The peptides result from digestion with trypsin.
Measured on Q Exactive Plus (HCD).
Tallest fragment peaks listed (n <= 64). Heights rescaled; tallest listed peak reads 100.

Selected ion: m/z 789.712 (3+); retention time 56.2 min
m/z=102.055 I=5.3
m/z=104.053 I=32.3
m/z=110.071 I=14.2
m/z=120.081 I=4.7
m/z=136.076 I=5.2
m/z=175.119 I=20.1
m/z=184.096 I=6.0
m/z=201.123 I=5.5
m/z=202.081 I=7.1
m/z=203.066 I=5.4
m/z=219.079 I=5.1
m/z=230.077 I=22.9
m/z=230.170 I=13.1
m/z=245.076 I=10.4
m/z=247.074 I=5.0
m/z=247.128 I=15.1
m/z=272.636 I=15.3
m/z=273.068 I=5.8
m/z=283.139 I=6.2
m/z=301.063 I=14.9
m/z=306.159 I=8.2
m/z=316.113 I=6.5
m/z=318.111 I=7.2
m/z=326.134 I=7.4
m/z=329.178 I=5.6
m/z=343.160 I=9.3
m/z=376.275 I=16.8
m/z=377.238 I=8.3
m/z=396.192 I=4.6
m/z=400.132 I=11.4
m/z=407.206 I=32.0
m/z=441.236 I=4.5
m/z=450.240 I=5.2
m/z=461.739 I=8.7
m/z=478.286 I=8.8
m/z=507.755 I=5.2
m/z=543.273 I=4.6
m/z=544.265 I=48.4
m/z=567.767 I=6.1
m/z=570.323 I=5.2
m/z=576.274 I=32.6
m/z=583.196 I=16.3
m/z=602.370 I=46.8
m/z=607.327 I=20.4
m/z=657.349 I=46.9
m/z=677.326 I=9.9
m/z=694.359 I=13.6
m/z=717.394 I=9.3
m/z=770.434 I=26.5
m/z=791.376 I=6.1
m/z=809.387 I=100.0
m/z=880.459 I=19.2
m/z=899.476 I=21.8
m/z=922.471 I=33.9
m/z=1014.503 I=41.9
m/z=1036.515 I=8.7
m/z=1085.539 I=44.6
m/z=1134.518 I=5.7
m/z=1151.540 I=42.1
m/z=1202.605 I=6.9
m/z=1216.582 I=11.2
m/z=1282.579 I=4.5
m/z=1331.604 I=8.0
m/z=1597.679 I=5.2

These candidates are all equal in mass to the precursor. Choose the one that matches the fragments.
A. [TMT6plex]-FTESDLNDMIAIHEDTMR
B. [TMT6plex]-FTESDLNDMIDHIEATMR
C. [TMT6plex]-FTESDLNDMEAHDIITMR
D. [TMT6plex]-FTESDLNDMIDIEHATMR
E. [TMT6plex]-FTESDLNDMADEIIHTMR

E
Matched ions (b and y): 16 for A, 16 for B, 16 for C, 16 for D and 26 for E.

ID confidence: firm
Ions assigned: E immonium (102.06) | M immonium (104.05) | H immonium (110.07) | F immonium (120.08) | y1 (175.12) | int ND-CO (202.08) | int SD (203.07) | int DM-CO (219.08) | int ND (230.08) | whole tag (230.17) | int DE (245.08) | int DM (247.07) | y4++ (272.64) | y2 (306.16) | int ADE (316.11) | int DMA (318.11) | y5++ (329.18) | int DLN (343.16) | b1 (377.24) | y3 (407.21) | y7-H2O++ (441.24) | y7++ (450.24) | b2 (478.29) | y8++ (507.76) | y9++ (543.27) | y4 (544.27) | b3 (607.33) | y5 (657.35) | b4 (694.36) | y6 (770.43) | b5-H2O (791.38) | b5 (809.39) | y7 (899.48) | b6 (922.47) | y8 (1014.50) | b7 (1036.52) | y9 (1085.54) | b8-NH3 (1134.52) | b8 (1151.54) | y10 (1216.58) | b9 (1282.58) | y11 (1331.60) | b12 (1597.68)